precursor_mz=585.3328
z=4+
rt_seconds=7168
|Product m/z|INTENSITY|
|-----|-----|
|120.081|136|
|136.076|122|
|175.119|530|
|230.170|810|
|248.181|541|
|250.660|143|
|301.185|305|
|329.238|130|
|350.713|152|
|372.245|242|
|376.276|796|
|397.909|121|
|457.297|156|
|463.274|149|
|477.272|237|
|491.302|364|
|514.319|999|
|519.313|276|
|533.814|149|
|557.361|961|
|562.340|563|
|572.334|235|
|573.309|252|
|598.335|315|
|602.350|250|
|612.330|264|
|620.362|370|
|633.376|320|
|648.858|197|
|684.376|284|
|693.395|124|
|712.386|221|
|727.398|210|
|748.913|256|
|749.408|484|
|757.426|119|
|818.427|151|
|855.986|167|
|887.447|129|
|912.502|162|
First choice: (+229.16)-NREPVQLETLSIRGNNIR
Match probability: 99%
Monoisotopic mass: 2337.3080 Da
Explained intensity: 35%
Bond coverage: 10 of 17
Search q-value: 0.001
Order not shown by the fragments: N1-R2, E3-V5, L10-S11, I12-R13, G14-N16
Peak assignments:
m/z 230.170: tag ion
m/z 175.119: y1+
m/z 598.335: b8++
m/z 684.376: b16+++
m/z 612.330: b3-NH3+
m/z 748.913: b11++
m/z 573.309: y5+
m/z 477.272: b6++
m/z 572.334: y10++
m/z 712.386: y6-NH3+
m/z 648.858: b9++
m/z 912.502: y8-NH3+
m/z 533.814: b7++
m/z 250.660: b2++
m/z 693.395: y12++
m/z 757.426: y13++

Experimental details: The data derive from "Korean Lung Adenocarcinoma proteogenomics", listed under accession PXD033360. Sampled organism(s): Homo sapiens. Enzyme: trypsin. Acquisition details: instrument Q Exactive, fragmentation HCD.